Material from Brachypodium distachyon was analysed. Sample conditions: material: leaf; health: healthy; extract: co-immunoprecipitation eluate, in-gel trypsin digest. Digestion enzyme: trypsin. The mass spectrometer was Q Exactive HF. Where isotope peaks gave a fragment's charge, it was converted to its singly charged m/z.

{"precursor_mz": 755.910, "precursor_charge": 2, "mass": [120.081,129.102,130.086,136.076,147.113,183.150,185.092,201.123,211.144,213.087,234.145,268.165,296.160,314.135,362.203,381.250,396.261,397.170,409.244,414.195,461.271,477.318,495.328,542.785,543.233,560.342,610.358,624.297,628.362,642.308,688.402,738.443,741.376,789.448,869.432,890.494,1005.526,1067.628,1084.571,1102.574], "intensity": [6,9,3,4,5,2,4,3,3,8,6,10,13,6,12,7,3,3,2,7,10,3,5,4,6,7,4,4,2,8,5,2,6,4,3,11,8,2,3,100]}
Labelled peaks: y1 +K (147.113), y2 +S (234.145), y4 +GA (362.203), y5 +V (461.271), y6 +V (560.342), y7 +Q (688.402), y8 +T (789.448), y9 +T (890.494), y10 +D (1005.526), y11 +P (1102.574), b3 +(pyro)-QLA (296.160), b4 +L (409.244), y1-H2O (129.102), y1-NH3 (130.086), y11-H2O (1084.571), y11-H2O 2+ (542.785), a3 (268.165), a4 (381.250), int(LP-CO) (183.150), int(PD-CO) (185.092), int(LP) (211.144), int(PD) (213.087), int(PDT) (314.135), int(PDTTQV) (642.308)
Assignment: (pyro)-QLALPDTTQVVGASK 99%
Modified residues: cyclisation to pyroglutamate on the N-terminus | Calculated mass: 1509.8039 Da | Backbone bonds with an ion: 11 of 14